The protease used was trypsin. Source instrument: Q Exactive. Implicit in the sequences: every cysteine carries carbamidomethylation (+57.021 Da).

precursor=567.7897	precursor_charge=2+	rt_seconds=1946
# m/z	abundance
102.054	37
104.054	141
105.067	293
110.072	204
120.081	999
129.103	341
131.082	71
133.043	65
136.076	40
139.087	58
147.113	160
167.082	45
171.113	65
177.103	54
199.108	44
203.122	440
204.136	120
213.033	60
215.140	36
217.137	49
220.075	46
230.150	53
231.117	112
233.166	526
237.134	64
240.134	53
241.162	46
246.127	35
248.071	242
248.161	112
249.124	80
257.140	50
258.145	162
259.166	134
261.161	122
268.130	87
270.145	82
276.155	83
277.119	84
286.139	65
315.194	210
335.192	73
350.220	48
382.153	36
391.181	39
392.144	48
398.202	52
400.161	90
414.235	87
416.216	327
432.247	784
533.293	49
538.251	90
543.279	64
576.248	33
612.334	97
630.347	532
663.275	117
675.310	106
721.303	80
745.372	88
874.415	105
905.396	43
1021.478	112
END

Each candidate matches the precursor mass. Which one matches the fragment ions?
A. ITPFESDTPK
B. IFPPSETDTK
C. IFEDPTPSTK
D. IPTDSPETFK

Selected: C, IFEDPTPSTK. Matched fragment ions of the b and y series: 3 for A, 5 for B, 10 for C and 2 for D.

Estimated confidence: secure, 99%
Marked peaks:
immonium F	120.081
y4	432.247
y6	630.347
a2	233.166
y1-H2O	129.103
y5-H2O 2+	258.145
y1	147.113
b2	261.161
y2	248.161
y9	1021.478
y8	874.415
y6-H2O	612.334
y7	745.372
internal-TPS-H2O	268.130
y4-H2O	414.235
internal-FE	277.119
internal-FE-CO	249.124
y3	335.192
internal-TPS	286.139
internal-PT-CO	171.113
y2-H2O	230.150
y5	533.293
internal-FED	392.144
internal-PT	199.108
immonium E	102.054